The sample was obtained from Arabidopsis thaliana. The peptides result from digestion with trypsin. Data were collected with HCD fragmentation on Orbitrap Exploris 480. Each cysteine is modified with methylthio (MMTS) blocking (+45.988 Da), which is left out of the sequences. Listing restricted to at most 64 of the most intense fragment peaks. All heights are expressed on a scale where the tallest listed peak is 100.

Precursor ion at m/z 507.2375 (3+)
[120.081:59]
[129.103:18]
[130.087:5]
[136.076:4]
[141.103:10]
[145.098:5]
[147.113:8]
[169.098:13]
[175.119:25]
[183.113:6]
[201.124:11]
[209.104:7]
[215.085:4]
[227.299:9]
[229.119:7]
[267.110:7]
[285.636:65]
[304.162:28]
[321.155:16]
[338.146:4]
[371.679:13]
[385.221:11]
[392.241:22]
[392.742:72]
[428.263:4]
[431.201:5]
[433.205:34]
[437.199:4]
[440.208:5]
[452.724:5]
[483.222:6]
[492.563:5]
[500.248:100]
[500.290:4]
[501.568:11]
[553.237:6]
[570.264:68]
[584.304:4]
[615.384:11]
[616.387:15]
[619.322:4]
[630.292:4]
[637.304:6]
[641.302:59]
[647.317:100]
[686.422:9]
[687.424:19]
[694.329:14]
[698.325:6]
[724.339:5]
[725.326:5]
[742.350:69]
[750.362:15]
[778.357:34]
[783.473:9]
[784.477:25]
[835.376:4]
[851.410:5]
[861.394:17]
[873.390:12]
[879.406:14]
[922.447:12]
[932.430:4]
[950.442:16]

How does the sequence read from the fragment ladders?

With a charge of 3+, the precursor at m/z 507.2375 amounts to 1518.691 Da as a neutral molecule.

y ladder, read from the C-terminal end, beginning with water plus a proton (19.018):
y1 175.119: +156.101 = R
y2 304.162: +129.043 = E
y3 433.205: +129.043 = E
y4 570.264: +137.059 = H
y5 641.302: +71.038 = A
y6 742.350: +101.048 = T
y7 873.390: +131.040 = M
End of the y ladder to MH+: 646.31 = an open gap

b ions: N-terminus first, starting mass one proton (1.007):
b 385.221: +384.214 = an open gap
b 500.248: +115.027 = D
b 647.317: +147.069 = F
b 778.357: +131.040 = M
b 879.406: +101.049 = T
b 950.442: +71.036 = A

Result: {384.214}DFMTAHEER, incomplete where a mass is shown.

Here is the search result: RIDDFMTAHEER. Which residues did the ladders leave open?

Gap 384.214 -> RID (384.212)
The peptide's calculated mass is 1518.689 Da.

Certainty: high, 99%
Fragment assignments:
m/z 120.081: imm. F
m/z 175.119: y(1)
m/z 201.124: int ID-CO
m/z 209.104: int AH
m/z 229.119: int ID
m/z 267.110: int HE
m/z 285.636: y(4)²⁺
m/z 304.162: y(2)
m/z 321.155: y(5)²⁺
m/z 338.146: int AHE
m/z 371.679: y(6)²⁺
m/z 385.221: b(3)
m/z 431.201: b(7)-H2O²⁺
m/z 433.205: y(3)
m/z 437.199: y(7)²⁺
m/z 440.208: b(7)²⁺
m/z 483.222: b(4)-NH3
m/z 500.248: b(4)
m/z 501.568: precursor-NH3³⁺
m/z 553.237: y(4)-NH3
m/z 570.264: y(4)
m/z 619.322: a(5)
m/z 630.292: b(5)-NH3
m/z 641.302: y(5)
m/z 647.317: b(5)
m/z 724.339: y(6)-H2O
m/z 725.326: y(6)-NH3
m/z 742.350: y(6)
m/z 750.362: a(6)
m/z 778.357: b(6)
m/z 851.410: a(7)
m/z 861.394: b(7)-H2O
m/z 873.390: y(7)
m/z 879.406: b(7)
m/z 922.447: a(8)
m/z 932.430: b(8)-H2O
m/z 950.442: b(8)